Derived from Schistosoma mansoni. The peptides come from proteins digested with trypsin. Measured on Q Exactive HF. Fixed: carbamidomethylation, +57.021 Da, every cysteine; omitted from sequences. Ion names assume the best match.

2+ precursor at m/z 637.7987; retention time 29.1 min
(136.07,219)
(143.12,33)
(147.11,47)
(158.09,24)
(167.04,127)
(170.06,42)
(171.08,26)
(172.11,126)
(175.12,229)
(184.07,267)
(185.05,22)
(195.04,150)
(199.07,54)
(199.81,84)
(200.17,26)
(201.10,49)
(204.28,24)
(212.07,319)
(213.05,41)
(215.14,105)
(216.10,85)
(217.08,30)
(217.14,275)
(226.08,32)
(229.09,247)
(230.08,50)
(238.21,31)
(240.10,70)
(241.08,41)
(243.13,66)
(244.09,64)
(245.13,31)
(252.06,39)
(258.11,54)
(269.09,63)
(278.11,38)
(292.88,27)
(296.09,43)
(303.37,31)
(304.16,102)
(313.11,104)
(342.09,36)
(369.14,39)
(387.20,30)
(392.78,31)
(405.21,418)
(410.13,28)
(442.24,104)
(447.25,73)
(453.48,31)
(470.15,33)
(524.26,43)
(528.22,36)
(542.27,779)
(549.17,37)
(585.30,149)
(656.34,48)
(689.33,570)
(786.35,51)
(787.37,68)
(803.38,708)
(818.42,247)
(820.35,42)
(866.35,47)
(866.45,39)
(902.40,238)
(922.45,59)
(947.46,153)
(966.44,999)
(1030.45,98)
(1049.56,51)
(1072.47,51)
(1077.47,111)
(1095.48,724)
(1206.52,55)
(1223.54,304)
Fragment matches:
mz,ion
147.11,y1 +K
585.30,y5
656.34,y6 +A
787.37,y7 +M
902.40,y8 +D
1030.45,y9 +Q
245.13,b2 +ML
217.14,a2
What it could be: {"MLQDMATHAEK": 0.90}
Mods: none; Calculated monoisotopic mass: 1273.5795 Da; Cleavages seen: 6 of 10; Protein: Spectrin beta chain (A0A3Q0KNV9); Taxon: Schistosoma mansoni; Precursor neutral mass: 1273.583 Da; Order not shown by the fragments: M1-L2, T7-E10
Another precursor seems to contribute: NNTDNEQEYNFHTER/3 at m/z 637.60, with y1 175.12, b2 229.09, y2 304.16, y3 405.21, y4 542.27, y5 689.33, y6 803.38, y7 966.44, y8 1095.48, y9 1223.54